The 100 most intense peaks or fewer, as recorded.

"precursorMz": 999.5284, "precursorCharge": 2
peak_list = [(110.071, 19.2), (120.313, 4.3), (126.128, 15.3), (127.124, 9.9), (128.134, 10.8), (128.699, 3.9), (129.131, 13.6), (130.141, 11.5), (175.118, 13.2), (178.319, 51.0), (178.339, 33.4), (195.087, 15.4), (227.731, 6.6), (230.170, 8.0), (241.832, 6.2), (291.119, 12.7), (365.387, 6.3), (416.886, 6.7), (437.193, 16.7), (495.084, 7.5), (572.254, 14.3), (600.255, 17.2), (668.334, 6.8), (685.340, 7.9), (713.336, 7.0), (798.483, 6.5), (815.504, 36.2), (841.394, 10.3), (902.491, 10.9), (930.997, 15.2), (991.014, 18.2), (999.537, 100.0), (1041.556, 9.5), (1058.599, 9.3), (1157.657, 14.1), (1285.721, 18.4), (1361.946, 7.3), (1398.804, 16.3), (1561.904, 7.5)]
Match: HGNQYIQVNEPWK[TMT6plex]R
Confidence: firm
Molecular formula: C87[13C]4H137N26[15N]O24
Matched intensity: 59%
Protein: Methionine--tRNA ligase, cytoplasmic (MARS1, P56192)
Organism: Homo sapiens
Order not fixed by the main ion series: N3-Q4, N9-E10, P11-K13
Fragment ions: y1 = 175.118 | y4 = 815.504 | y6 = 1058.599 | y7 = 1157.657 | y8 = 1285.721 | y9 = 1398.804 | y12^2+ = 902.491 | y13^2+ = 930.997 | b2 = 195.087 | b4 = 437.193 | b5 = 600.255 | b6 = 713.336 | b7 = 841.394 | y4-NH3 = 798.483 | y6-NH3 = 1041.556 | b3-H2O = 291.119 | a5 = 572.254 | a6 = 685.340 | p-NH3^2+ = 991.014 | imm. H = 110.071 | whole tag = 230.170 | tag reporter = 126.128 | tag reporter = 127.124 | tag reporter = 128.134 | tag reporter = 129.131 | tag reporter = 130.141

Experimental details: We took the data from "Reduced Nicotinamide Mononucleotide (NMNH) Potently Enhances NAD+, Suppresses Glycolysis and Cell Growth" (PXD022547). Species sampled: Homo sapiens. Recorded for this sample: material: cultured cells. Peptides were produced with trypsin as the protease. The mass spectrometer used was Orbitrap Fusion Lumos, with HCD as the fragmentation method.